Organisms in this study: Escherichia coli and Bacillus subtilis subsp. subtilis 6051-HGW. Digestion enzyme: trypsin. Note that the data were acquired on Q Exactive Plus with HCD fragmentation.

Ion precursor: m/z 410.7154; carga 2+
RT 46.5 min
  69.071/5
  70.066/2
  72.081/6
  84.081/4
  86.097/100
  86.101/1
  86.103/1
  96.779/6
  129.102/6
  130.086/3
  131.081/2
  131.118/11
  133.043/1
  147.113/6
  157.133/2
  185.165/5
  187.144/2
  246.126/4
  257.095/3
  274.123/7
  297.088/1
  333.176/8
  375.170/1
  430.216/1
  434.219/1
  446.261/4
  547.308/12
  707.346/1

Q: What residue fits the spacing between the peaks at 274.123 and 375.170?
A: For a gap of 101.047, the match is threonine (T), with residue mass 101.048.

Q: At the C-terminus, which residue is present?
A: K = lysine.

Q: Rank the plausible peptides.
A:
  IC(cam)TLGEK (near certain, 99%)

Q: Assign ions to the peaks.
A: 84.081 (immonium K-NH3), 86.097 (immonium L/I), 129.102 (y1-H2O), 130.086 (y1-NH3), 133.043 (immonium C(cam)), 147.113 (y1), 246.126 (a2), 274.123 (b2), 333.176 (y3), 375.170 (b3), 446.261 (y4), 547.308 (y5), 707.346 (y6)

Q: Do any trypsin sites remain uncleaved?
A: None present.

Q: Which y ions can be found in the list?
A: y1, y3, y4, y5 and y6.

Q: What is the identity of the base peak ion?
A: Peak m/z 86.097 -> immonium L/I: the immonium ion of leucine or isoleucine.